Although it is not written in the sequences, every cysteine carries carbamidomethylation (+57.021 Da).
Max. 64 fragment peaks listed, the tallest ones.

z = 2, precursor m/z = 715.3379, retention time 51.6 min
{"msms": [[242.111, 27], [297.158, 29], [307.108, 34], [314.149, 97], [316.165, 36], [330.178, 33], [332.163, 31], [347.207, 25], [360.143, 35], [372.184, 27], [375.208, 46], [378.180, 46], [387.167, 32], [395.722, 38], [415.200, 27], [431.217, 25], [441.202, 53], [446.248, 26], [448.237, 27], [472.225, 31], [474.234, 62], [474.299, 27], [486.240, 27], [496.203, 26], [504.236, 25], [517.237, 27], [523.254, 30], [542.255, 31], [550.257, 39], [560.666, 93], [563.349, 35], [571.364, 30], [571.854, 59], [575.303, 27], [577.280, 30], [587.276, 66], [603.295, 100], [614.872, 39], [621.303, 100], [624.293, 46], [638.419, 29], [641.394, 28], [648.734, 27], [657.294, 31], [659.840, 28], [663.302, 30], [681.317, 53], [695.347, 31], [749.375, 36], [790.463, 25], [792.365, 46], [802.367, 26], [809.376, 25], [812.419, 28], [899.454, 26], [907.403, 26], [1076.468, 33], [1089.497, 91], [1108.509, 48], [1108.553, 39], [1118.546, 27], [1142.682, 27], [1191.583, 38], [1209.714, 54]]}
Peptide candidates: {"MSLAAFQSNTGVGF": 0.85}
Modifications: none
Elemental formula: C63H96N16O20S
Calculated monoisotopic mass: 1428.6708 Da
Share of listed intensity explained: 23%
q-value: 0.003
Species: Caulobacter vibrioides
Specificity: one end was not made by the enzyme
Residues whose order the peaks leave open: M1-L3, S8-G11, V12-F14
Labelled peaks: 681.317 (y7), 809.376 (y8), 332.163 (b3), 474.234 (b5), 621.303 (b6), 1108.509 (b11), 663.302 (y7-H2O), 314.149 (b3-H2O), 603.295 (b6-H2O), 372.184 (NTGV internal)

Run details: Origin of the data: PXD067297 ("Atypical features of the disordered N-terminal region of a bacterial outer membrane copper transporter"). The specimen is from Caulobacter vibrioides NA1000. Experimental condition: strain: NA1000; medium: PYE. Enzyme used for proteolysis: trypsin. Note that the instrument was timsTOF Pro.